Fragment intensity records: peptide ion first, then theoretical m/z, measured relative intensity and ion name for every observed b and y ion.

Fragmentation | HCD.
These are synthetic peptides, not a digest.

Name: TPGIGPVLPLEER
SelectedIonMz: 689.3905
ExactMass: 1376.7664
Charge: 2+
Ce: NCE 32
ms2:
  175.119: 7.5  # y1
  199.108: 15.9  # b2
  256.129: 53.6  # b3
  304.162: 13.5  # y2
  369.213: 15.2  # b4
  378.716: 0.9  # y6²⁺
  426.235: 6.4  # b5
  433.204: 1.6  # y3
  476.777: 5.2  # y8²⁺
  505.287: 3.1  # y9²⁺
  523.287: 0.2  # b6
  546.288: 1.1  # y4
  561.830: 0.8  # y10²⁺
  590.340: 0.5  # y11²⁺
  622.356: 2.0  # b7
  638.867: 22.9  # y12²⁺
  643.341: 43.2  # y5
  735.440: 2.6  # b8
  756.425: 14.2  # y6
  855.493: 4.3  # y7
  945.577: 0.3  # b10
  952.546: 50.3  # y8
  1009.568: 100.0  # y9
  1074.619: 0.5  # b11
  1122.652: 8.0  # y10
  1179.673: 19.0  # y11
  1203.662: 0.2  # b12
  1276.726: 0.7  # y12

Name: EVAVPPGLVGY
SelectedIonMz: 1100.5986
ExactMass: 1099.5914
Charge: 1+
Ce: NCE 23
ms2:
  229.118: 0.1  # b2
  300.155: 0.6  # b3
  399.224: 0.7  # b4
  496.277: 1.2  # b5
  593.329: 0.3  # b6
  605.329: 0.7  # y6
  650.351: 0.4  # b7
  702.382: 100.0  # y7
  763.435: 4.9  # b8
  801.451: 4.9  # y8
  862.503: 7.6  # b9
  872.488: 1.4  # y9
  919.525: 1.3  # b10

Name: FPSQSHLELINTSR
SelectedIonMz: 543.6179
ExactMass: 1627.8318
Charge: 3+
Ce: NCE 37
ms2:
  175.119: 33.0  # y1
  363.199: 14.6  # y3
  399.201: 8.2  # b7²⁺
  460.219: 12.1  # b4
  477.242: 70.7  # y4
  541.801: 25.8  # y9²⁺
  585.317: 11.7  # y10²⁺
  590.326: 49.0  # y5
  692.863: 48.2  # y12²⁺
  703.410: 60.6  # y6
  741.389: 23.0  # y13²⁺
  832.452: 100.0  # y7
  945.536: 64.5  # y8
  1082.595: 15.1  # y9
  1169.627: 23.0  # y10

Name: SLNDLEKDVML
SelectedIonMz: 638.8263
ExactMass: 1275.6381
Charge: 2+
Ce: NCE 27
ms2:
  132.102: 35.2  # y1
  201.123: 22.2  # b2
  263.142: 43.8  # y2
  915.442: 34.6  # b8
  962.486: 19.3  # y8
  1014.510: 100.0  # b9
  1076.529: 27.5  # y9
  1145.551: 27.9  # b10

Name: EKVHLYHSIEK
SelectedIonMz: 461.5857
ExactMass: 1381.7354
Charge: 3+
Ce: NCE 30
ms2:
  147.113: 100.0  # y1
  258.145: 35.0  # b2
  276.155: 23.0  # y2
  307.169: 16.7  # y5²⁺
  388.701: 18.6  # y6²⁺
  445.243: 68.8  # y7²⁺
  476.271: 77.8  # y4
  494.272: 11.6  # b4
  497.759: 9.5  # b8²⁺
  513.772: 90.8  # y8²⁺
  554.301: 11.4  # b9²⁺
  563.306: 51.9  # y9²⁺
  613.330: 50.9  # y5
  618.822: 14.0  # b10²⁺
  776.394: 35.7  # y6
  889.478: 29.0  # y7

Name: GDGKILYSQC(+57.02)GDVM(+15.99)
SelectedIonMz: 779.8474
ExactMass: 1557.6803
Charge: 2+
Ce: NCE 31
ms2:
  166.053: 100.0  # y1
  173.056: 1.8  # b2
  230.077: 0.6  # b3
  265.122: 50.4  # y2
  358.172: 10.1  # b4
  380.149: 4.3  # y3
  437.170: 10.1  # y4
  471.256: 40.0  # b5
  561.766: 1.7  # b10²⁺
  584.340: 48.8  # b6
  597.201: 28.9  # y5
  647.790: 4.1  # b12²⁺
  697.324: 1.1  # b13²⁺
  725.259: 6.1  # y6
  747.404: 46.9  # b7
  812.291: 15.5  # y7
  834.436: 8.2  # b8
  962.494: 9.1  # b9
  975.355: 7.4  # y8
  1088.439: 2.6  # y9
  1122.525: 7.5  # b10
  1179.546: 2.8  # b11
  1294.573: 19.1  # b12
  1393.642: 10.2  # b13

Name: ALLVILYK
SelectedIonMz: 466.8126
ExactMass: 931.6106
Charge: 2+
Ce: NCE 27
ms2:
  147.113: 4.5  # y1
  185.128: 42.6  # b2
  298.213: 11.4  # b3
  310.176: 14.3  # y2
  374.752: 5.4  # y6²⁺
  397.281: 2.6  # b4
  423.260: 12.9  # y3
  431.294: 2.3  # y7²⁺
  510.365: 1.4  # b5
  536.344: 27.6  # y4
  635.413: 44.7  # y5
  748.497: 100.0  # y6
  861.581: 4.3  # y7

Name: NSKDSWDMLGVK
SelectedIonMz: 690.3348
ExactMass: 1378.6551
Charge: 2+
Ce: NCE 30
ms2:
  147.113: 39.7  # y1
  202.082: 17.6  # b2
  246.181: 11.2  # y2
  303.203: 46.1  # y3
  330.177: 6.3  # b3
  416.287: 19.3  # y4
  417.175: 1.2  # b7²⁺
  445.204: 19.3  # b4
  482.695: 1.4  # b8²⁺
  532.236: 7.8  # b5
  547.327: 32.0  # y5
  567.748: 3.0  # b10²⁺
  589.797: 74.5  # y10²⁺
  633.313: 45.2  # y11²⁺
  662.354: 23.2  # y6
  718.315: 4.0  # b6
  833.342: 10.6  # b7
  848.433: 20.3  # y7
  935.466: 50.0  # y8
  964.383: 6.3  # b8
  1050.492: 100.0  # y9
  1077.467: 3.8  # b9
  1134.488: 8.4  # b10
  1178.587: 19.1  # y10
  1233.557: 5.0  # b11
  1265.620: 2.6  # y11

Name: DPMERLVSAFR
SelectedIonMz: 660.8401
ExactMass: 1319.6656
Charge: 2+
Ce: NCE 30
ms2:
  175.119: 2.0  # y1
  322.187: 0.5  # y2
  393.224: 0.2  # y3
  424.759: 1.1  # y7²⁺
  480.257: 0.5  # y4
  489.280: 0.2  # y8²⁺
  554.800: 0.8  # y9²⁺
  579.325: 0.6  # y5
  603.327: 100.0  # y10²⁺
  692.409: 0.6  # y6
  841.424: 0.5  # b7
  999.493: 0.3  # b9
  1146.561: 0.8  # b10

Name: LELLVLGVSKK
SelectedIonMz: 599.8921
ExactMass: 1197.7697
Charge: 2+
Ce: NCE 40
ms2:
  147.113: 22.6  # y1
  243.134: 100.0  # b2
  275.208: 8.5  # y2
  356.218: 36.0  # b3
  362.240: 20.4  # y3
  365.745: 1.0  # y7²⁺
  461.308: 4.7  # y4
  469.302: 3.5  # b4
  478.829: 1.7  # y9²⁺
  518.330: 23.5  # y5
  568.370: 1.3  # b5
  631.414: 23.3  # y6
  730.482: 21.3  # y7
  843.566: 12.2  # y8
  956.650: 10.6  # y9
  1085.693: 2.3  # y10

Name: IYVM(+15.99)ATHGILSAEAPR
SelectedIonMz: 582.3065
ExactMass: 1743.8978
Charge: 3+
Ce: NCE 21
ms2:
  175.119: 0.3  # y1
  236.629: 0.3  # y4²⁺
  272.148: 0.9  # y5²⁺
  272.172: 1.7  # y2
  277.155: 26.0  # b2
  315.664: 5.7  # y6²⁺
  343.209: 6.1  # y3
  372.206: 6.9  # y7²⁺
  376.223: 3.5  # b3
  416.705: 1.3  # b7²⁺
  445.215: 3.4  # b8²⁺
  457.259: 0.3  # y9²⁺
  472.251: 13.3  # y4
  501.758: 14.6  # b9²⁺
  523.258: 1.5  # b4
  525.788: 2.1  # y10²⁺
  543.289: 10.9  # y5
  558.299: 15.8  # b10²⁺
  576.312: 14.0  # y11²⁺
  594.296: 0.9  # b5
  601.816: 7.6  # b11²⁺
  611.831: 5.5  # y12²⁺
  630.321: 27.1  # y6
  637.334: 2.5  # b12²⁺
  685.348: 23.0  # y13²⁺
  695.343: 0.4  # b6
  701.855: 3.1  # b13²⁺
  734.882: 100.0  # y14²⁺
  737.374: 1.0  # b14²⁺
  743.405: 14.2  # y7
  816.414: 29.9  # y15²⁺
  832.402: 0.4  # b7
  856.489: 0.4  # y8
  889.424: 2.2  # b8
  913.510: 1.5  # y9
  1002.508: 9.4  # b9
  1050.569: 0.4  # y10
  1115.592: 3.1  # b10
  1202.624: 0.3  # b11

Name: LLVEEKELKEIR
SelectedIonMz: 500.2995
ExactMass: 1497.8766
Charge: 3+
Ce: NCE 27
ms2:
  175.119: 0.4  # y1
  227.175: 16.3  # b2
  273.174: 0.3  # y4²⁺
  288.203: 5.5  # y2
  326.244: 1.0  # b3
  329.716: 4.0  # y5²⁺
  394.237: 0.4  # y6²⁺
  417.246: 2.6  # y3
  455.286: 0.3  # b4
  458.285: 3.3  # y7²⁺
  522.806: 8.3  # y8²⁺
  541.826: 0.1  # b9²⁺
  545.341: 1.9  # y4
  584.329: 0.2  # b5
  587.327: 18.8  # y9²⁺
  606.348: 0.4  # b10²⁺
  636.862: 100.0  # y10²⁺
  658.425: 1.9  # y5
  693.404: 21.2  # y11²⁺
  712.424: 0.2  # b6
  787.467: 2.4  # y6
  841.467: 1.0  # b7
  915.562: 0.9  # y7
  954.551: 0.1  # b8
  1044.605: 0.8  # y8
  1173.647: 0.3  # y9
  1211.688: 0.1  # b10

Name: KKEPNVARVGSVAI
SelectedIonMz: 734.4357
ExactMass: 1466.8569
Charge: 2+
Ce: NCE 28
ms2:
  132.102: 2.0  # y1
  203.139: 5.7  # y2
  257.197: 20.9  # b2
  386.240: 41.3  # b3
  541.819: 5.1  # y11²⁺
  583.836: 3.3  # b11²⁺
  633.370: 18.6  # b12²⁺
  668.888: 27.7  # b13²⁺
  670.388: 31.0  # y13²⁺
  696.404: 3.1  # b6
  772.468: 10.6  # y8
  871.536: 2.9  # y9
  923.542: 3.4  # b8
  985.579: 3.0  # y10
  1082.632: 100.0  # y11
  1211.674: 34.5  # y12
  1339.769: 4.5  # y13

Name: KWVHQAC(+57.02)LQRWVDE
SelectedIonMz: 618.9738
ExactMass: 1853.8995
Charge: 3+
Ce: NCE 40
ms2:
  148.060: 100.0  # y1
  263.087: 76.7  # y2
  276.158: 57.8  # b4²⁺
  315.182: 15.4  # b2
  340.187: 37.0  # b5²⁺
  375.706: 20.5  # b6²⁺
  414.250: 31.1  # b3
  455.721: 9.0  # b7²⁺
  512.263: 4.7  # b8²⁺
  551.309: 76.1  # b4
  576.293: 15.8  # b9²⁺
  654.343: 22.3  # b10²⁺
  679.367: 7.9  # b5
  704.336: 41.7  # y5
  721.336: 10.1  # y11²⁺
  750.405: 12.1  # b6
  832.395: 38.6  # y6
  910.435: 10.3  # b7
  945.479: 34.5  # y7
  1023.519: 4.5  # b8
  1105.510: 33.1  # y8
  1151.578: 12.6  # b9
  1176.547: 33.2  # y9
  1304.605: 14.0  # y10